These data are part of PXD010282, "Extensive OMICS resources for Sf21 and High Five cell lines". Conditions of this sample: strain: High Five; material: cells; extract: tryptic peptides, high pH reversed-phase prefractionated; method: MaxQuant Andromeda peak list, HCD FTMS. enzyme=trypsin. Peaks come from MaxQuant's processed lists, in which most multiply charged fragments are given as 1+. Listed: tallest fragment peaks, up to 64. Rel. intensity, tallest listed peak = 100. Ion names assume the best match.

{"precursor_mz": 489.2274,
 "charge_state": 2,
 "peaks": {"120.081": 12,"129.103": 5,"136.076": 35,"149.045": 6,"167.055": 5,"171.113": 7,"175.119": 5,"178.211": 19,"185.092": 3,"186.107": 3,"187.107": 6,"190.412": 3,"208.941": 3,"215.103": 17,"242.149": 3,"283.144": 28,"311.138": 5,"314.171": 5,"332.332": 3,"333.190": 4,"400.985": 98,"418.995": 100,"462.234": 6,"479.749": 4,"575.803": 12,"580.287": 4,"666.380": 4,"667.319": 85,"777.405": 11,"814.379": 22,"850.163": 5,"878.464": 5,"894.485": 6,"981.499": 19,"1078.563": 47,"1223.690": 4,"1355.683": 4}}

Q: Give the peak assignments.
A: 120.08 = imm. F; 136.08 = imm. Y; 175.12 = y1; 283.14 = a2; 311.14 = b2; 580.29 = y4; 667.32 = y5; 814.38 = y6

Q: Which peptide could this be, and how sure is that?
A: YFSYQNR (confidence 95%)

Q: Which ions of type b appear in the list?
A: b2.

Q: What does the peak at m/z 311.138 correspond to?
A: m/z 311.138 is due to b2, that is, the first 2 residues (YF), charge 1+.

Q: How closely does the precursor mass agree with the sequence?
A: The m/z should be 489.2274 in theory, so the error is 0.0 ppm.

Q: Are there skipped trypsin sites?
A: No missed cleavages.